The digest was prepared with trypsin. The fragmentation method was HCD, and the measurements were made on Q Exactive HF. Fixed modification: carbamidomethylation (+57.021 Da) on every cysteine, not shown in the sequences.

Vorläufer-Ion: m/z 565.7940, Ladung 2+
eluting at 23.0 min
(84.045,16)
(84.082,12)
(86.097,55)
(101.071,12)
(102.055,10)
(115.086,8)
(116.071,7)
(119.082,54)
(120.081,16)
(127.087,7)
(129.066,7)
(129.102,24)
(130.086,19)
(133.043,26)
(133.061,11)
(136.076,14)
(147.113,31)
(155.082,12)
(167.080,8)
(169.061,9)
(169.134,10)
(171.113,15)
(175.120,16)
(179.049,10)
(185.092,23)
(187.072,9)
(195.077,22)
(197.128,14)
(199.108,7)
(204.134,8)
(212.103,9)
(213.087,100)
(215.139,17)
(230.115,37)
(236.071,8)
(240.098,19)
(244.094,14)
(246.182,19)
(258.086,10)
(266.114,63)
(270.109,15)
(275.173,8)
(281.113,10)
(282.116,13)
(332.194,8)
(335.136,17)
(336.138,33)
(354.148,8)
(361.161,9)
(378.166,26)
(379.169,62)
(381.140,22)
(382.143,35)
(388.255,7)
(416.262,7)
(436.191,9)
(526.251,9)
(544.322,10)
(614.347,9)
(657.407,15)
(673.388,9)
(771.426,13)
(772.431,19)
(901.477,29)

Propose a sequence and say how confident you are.
TQEDLQQLR
Posterior probability: 99%

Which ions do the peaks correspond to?
175.12 is y1, 416.26 is y3, 544.32 is y4, 657.41 is y5, 772.43 is y6, 901.48 is y7, 230.12 is b2, 212.10 is b2-H2O, 213.09 is b2-NH3, 84.05 is immonium E-H2O, 86.10 is immonium L/I, 101.07 is immonium Q, 102.06 is immonium E

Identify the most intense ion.
m/z 213.087 corresponds to b2-NH3, i.e. the first 2 residues (TQ), charge 1+ after loss of ammonia.